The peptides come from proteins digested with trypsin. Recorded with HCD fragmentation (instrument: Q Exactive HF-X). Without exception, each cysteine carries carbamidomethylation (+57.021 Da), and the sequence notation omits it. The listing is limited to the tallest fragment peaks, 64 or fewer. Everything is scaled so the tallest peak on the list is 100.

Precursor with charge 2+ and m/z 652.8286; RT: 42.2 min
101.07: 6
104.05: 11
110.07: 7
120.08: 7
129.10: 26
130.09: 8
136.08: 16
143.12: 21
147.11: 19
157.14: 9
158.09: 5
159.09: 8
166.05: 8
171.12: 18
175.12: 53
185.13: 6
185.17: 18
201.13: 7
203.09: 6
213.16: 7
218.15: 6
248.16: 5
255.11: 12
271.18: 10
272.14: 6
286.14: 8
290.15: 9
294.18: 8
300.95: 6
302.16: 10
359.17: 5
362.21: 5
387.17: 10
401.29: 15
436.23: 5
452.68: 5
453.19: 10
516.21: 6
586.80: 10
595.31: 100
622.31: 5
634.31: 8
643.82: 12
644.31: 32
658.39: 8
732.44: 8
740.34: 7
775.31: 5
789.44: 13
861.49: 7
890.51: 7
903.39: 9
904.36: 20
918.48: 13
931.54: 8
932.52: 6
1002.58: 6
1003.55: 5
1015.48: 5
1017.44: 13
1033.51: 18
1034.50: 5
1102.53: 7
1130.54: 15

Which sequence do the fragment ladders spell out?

The 2+ precursor at m/z 652.8286 corresponds to a neutral mass of 1303.643 Da.

y series | from C-terminus | start H2O + H+ (19.018):
y1 175.12: +156.10 = R
y3 401.29: +226.17 = a gap consistent with L/I + L/I
y5 658.39: +257.10 = maybe A + W, or C(+57.02) + P, or E + Q; order not shown
y6 789.44: +131.05 = M
y7 918.48: +129.04 = E
y8 1033.51: +115.03 = D
MH+ minus the last y ion: 271.14 = maybe D + R; order not shown

b ladder, starting at 1.007 for a proton, read from the N-terminus:
b2 272.14: +271.13 = maybe D + R; order not shown
b3 387.17: +115.03 = D
b4 516.21: +129.04 = E
b6 775.31: +259.10 = maybe C(+57.02) + V, or M + Q; order not shown
b7 904.36: +129.05 = E
b8 1017.44: +113.08 = L/I
b9 1130.54: +113.10 = L/I
Step from the final b ion to the whole peptide (MH+ - H2O): 156.10 = R

Across the two ladders, b 775.31 to the complement of y 658.39: 128.04 = Q

These singly charged ions give only part of the sequence: [gap 271.13]DEMQELLR. Mass does not tell L from I, so L stands for either.

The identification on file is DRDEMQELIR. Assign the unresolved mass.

271.13 = DR (calculated 271.128)
Calculated mass 1303.619 Da; observed 1303.643 Da.

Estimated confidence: 99%
Annotation: 101.07 -> Imm-Q, 104.05 -> Imm-M, 158.09 -> y1-NH3, 175.12 -> y1, 255.11 -> b2-NH3, 271.18 -> y2-NH3, 272.14 -> b2, 359.17 -> a3, 387.17 -> b3, 401.29 -> y3, 452.68 -> b7++, 516.21 -> b4, 586.80 -> y9-NH3++, 595.31 -> y9++, 643.82 -> parent-H2O++, 644.31 -> parent-NH3++, 658.39 -> y5, 775.31 -> b6, 789.44 -> y6, 904.36 -> b7, 918.48 -> y7, 1015.48 -> y8-H2O, 1017.44 -> b8, 1033.51 -> y8, 1102.53 -> a9, 1130.54 -> b9